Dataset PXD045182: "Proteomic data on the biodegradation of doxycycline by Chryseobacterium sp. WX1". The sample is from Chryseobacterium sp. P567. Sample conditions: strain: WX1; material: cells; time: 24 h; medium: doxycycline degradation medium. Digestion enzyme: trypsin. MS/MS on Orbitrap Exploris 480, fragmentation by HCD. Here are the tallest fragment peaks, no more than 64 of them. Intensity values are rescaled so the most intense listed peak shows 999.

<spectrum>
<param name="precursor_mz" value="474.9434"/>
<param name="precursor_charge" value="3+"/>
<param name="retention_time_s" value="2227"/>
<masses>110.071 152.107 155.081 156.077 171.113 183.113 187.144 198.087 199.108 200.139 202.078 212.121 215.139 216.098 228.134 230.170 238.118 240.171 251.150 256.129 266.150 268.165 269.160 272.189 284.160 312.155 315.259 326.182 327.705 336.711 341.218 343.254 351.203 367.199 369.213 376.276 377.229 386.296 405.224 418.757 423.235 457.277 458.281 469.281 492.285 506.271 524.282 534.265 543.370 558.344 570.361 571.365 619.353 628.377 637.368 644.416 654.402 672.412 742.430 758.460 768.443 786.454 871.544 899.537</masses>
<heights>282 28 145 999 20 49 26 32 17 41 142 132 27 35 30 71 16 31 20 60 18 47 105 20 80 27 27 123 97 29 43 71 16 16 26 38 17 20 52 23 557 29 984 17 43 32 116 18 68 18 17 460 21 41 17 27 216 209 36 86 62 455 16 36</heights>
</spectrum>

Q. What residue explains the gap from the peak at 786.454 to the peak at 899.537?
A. Subtraction gives 113.083, which matches the residue mass of leucine or isoleucine (L/I) (113.084).

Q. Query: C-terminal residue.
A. Histidine (H)

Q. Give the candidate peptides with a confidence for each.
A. {"[+229.1629]-LDITNLTPGIH": "99%"}

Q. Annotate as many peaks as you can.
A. 156.077 = y1+, 269.160 = y2+, 326.182 = y3+, 423.235 = y4+, 212.121 = y4++, 524.282 = y5+, 637.368 = y6+, 343.254 = b1+, 458.281 = b2+, 571.365 = b3+, 672.412 = b4+, 786.454 = b5+, 899.537 = b6+, 251.150 = y2-H2O+, 405.224 = y4-H2O+, 506.271 = y5-H2O+, 619.353 = y6-H2O+, 367.199 = y7-H2O++, 654.402 = b4-H2O+, 768.443 = b5-H2O+, 315.259 = a1+, 543.370 = a3+, 644.416 = a4+, 758.460 = a5+, 871.544 = a6+, 155.081 = int PG, 171.113 = int GI, 187.144 = int IT-CO, 198.087 = int TN-H2O, 199.108 = int TP, 200.139 = int NL-CO, 215.139 = int IT, 216.098 = int TN, 228.134 = int NL, 238.118 = int TPG-H2O, 256.129 = int TPG, 268.165 = int PGI, 369.213 = int LTPG, 110.071 = imm. H, 230.170 = whole tag

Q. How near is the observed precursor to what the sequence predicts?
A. The mass error is +0.2 ppm, as the calculated m/z is 474.9433.

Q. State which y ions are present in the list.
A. y1, y2, y3, y4, y5 and y6.